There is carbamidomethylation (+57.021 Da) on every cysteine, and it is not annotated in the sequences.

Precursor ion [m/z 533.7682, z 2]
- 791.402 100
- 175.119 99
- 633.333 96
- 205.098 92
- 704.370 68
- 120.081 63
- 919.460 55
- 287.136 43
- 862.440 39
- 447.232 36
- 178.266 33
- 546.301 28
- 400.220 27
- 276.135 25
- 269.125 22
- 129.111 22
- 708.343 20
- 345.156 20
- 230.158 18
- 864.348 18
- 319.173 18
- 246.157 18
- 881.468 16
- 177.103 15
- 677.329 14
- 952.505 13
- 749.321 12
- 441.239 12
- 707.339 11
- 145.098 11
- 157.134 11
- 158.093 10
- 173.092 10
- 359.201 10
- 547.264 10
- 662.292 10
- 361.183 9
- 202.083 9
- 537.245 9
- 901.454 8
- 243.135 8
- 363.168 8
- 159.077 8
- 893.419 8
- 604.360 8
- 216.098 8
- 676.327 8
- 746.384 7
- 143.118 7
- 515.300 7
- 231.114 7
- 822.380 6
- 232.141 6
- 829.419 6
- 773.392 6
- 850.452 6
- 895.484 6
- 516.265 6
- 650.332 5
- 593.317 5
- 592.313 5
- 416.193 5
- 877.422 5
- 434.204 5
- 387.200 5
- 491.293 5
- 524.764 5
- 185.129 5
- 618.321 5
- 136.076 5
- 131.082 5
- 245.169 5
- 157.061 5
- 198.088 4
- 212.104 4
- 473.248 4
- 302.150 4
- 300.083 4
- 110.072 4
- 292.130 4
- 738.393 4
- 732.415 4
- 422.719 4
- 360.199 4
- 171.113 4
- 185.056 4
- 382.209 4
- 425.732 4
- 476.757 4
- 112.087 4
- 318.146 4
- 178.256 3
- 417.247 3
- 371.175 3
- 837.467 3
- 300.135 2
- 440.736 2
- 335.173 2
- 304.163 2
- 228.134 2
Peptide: FGASASVQSGR
Match confidence: confident, 99%
Modifications: none
Elemental formula: C44H71N15O16
Theoretical neutral mass: 1065.5203 Da
Mass error: +1.4 ppm
Bonds covered: 10 of 10
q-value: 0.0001
Protein: Hypothetical conserved protein (RHE_CH02285, Q2K7X1)
Residues: 42-52
Organism: Rhizobium etli
Stretches of unproven order: none
Annotation: y8 (791.40); y1 (175.12); y6 (633.33); b2 (205.10); y7 (704.37); imm(F) (120.08); y10 (919.46); int GASA (287.14); y9 (862.44); y4 (447.23); y5 (546.30); b3 (276.14); b4-H2O (345.16); y3 (319.17); a2 (177.10); y1-NH3 (158.09); y10-H2O (901.45); b4 (363.17); int AS (159.08); int QS (216.10); y2 (232.14); y8-H2O (773.39); b5-H2O (416.19); b5 (434.20); y8-H2O^2+ (387.20); p-H2O^2+ (524.76); int AS-CO (131.08); int QS-H2O (198.09); y3-NH3 (302.15); y9-H2O^2+ (422.72); imm(R-NH3) (112.09); a4 (335.17); int VQ (228.13)

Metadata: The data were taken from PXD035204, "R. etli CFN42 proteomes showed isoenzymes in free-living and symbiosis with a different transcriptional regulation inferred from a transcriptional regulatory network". The analysed material came from Rhizobium etli CFN 42. Experimental condition: strain: CFN42; material: free-living cells; setting: free-living culture; time: 6 h growth; medium: minimal medium with ammonium chloride and succinate. Digestion protease: trypsin. Run on LTQ, fragmented with HCD.